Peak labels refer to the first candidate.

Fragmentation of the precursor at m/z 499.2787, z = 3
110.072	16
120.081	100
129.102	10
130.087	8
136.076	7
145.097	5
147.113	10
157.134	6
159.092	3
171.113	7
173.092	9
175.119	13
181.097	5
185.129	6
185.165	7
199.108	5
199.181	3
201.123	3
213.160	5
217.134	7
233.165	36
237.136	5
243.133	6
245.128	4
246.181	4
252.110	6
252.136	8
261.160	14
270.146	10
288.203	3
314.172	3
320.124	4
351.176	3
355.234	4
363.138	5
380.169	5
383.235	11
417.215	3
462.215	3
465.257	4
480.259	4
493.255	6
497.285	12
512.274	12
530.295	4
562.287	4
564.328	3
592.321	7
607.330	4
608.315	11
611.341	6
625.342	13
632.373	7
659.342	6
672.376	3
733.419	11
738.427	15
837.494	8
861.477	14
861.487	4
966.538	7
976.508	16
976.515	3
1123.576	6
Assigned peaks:
147.113,y1+ +K
246.181,y2+ +V
497.285,y4+ +NH
625.342,y5+ +Q
738.427,y6+ +L
837.494,y7+ +V
966.538,y8+ +E
245.128,b2+ +FP
417.215,b4+ +TA
530.295,b5+ +L
659.342,b6+ +E
129.102,y1-H2O+
130.087,y1-NH3+
480.259,y4-NH3+
608.315,y5-NH3+
217.134,a2+
145.097,int TA-CO
157.134,int AL-CO
171.113,int PT-CO
173.092,int TA
181.097,int PT-H2O
185.129,int AL
185.165,int VL-CO
199.108,int PT
213.160,int VL
237.136,int HV
243.133,int LE
252.110,int NH
252.136,int PTA-H2O
270.146,int PTA
314.172,int ALE
351.176,int NHV
380.169,int QNH
493.255,int LQNH
512.274,int PTALE
611.341,int PTALEV
110.072,imm(H)
120.081,imm(F)
Putative IDs:
1. FPTALEVLQNHVK (prob. 99%)
PTMs: none; Formula: C69H110N18O19; Monoisotopic mass: 1494.8195 Da; Error: -3.5 ppm; Intensity explained: 65%; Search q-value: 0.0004; Residues whose order the peaks leave open: F1-P2, T3-A4, N10-H11

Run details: The study covers Spodoptera frugiperda and Trichoplusia ni. The digest was prepared with trypsin. Fragment m/z values are singly charged equivalents where a charge could be assigned, and as recorded otherwise.